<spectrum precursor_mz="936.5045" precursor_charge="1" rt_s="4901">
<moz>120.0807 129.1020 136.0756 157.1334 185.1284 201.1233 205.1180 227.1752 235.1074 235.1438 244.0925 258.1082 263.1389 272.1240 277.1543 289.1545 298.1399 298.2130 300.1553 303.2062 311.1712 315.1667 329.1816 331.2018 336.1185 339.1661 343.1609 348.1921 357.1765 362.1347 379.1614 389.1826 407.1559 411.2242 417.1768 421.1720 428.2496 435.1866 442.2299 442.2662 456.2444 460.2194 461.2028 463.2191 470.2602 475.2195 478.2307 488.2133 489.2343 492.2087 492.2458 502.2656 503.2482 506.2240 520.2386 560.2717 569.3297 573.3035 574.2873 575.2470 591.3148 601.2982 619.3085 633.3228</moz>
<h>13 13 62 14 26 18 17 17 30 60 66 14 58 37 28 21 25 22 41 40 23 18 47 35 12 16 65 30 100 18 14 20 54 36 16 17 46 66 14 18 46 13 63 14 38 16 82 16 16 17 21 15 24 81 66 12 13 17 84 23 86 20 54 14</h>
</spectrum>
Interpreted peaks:
136.0756	immonium Y
205.1180	y2+
235.1438	a2+
244.0925	int(GDA)
263.1389	b2+
272.1240	int(VGD)
298.2130	int(AIL)
300.1553	int(DAI)
343.1609	int(VGDA)
357.1765	int(GDAI)
417.1768	b4-H2O+
435.1866	b4+
478.2307	a5+
488.2133	b5-H2O+
506.2240	b5+
591.3148	a6+
601.2982	b6-H2O+
619.3085	b6+
Likeliest peptide: YVGDAILSV (99%)
PTMs: none | Molecular formula: C43H69N9O14 | Precursor mass error: +0.9 ppm | Matched intensity: 44% | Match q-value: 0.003 | Observed mass: 935.497 Da | Order not shown by the fragments: Y1-V2, G3-D4, S8-V9

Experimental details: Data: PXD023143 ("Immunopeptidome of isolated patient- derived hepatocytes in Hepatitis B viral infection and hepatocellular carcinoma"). Sample origin: Homo sapiens. Sample details: extract: HLA-I bound peptides (immunoprecipitation). No protease was added before measurement. The instrument was Orbitrap Fusion Lumos, and the fragmentation method was HCD.